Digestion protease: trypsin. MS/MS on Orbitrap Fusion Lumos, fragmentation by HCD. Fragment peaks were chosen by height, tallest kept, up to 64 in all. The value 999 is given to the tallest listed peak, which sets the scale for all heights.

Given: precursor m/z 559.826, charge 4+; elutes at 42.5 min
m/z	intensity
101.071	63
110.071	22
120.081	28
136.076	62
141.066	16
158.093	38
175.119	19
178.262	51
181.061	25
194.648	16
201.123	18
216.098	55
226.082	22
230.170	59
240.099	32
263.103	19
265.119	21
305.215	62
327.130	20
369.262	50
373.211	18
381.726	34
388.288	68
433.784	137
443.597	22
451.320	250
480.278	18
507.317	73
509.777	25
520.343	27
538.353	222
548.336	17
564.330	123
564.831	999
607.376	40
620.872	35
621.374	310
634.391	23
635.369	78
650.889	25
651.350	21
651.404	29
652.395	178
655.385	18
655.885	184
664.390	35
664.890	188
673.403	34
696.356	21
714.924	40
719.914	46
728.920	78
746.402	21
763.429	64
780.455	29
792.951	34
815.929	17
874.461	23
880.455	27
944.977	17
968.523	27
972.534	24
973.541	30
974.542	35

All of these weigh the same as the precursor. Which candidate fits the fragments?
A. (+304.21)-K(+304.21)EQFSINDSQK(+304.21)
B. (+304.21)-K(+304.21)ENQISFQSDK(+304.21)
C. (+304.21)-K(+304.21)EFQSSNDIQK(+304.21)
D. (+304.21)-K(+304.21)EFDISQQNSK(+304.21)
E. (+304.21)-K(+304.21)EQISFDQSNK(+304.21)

(+304.21)-K(+304.21)EFDISQQNSK(+304.21), candidate D. b and y ions matched: 3 for A, 3 for B, 4 for C, 12 for D and 7 for E.

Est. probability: 99%
Assignments:
mz,ion
564.83,b4 2+
621.37,b5 2+
451.32,y1
538.35,y2
664.89,b6 2+
655.89,b6-H2O 2+
652.40,y3
433.78,b2 2+
728.92,b7 2+
635.37,y3-NH3
507.32,b3 2+
763.43,y4-NH3
101.07,Q immonium
305.22,tag ion
216.10,int. SQ
369.26,b1 2+
719.91,b7-H2O 2+
381.73,y4-H2O 2+
792.95,b8 2+
780.46,y4
120.08,F immonium
520.34,y2-H2O
634.39,y3-H2O
263.10,int. FD
201.12,int. IS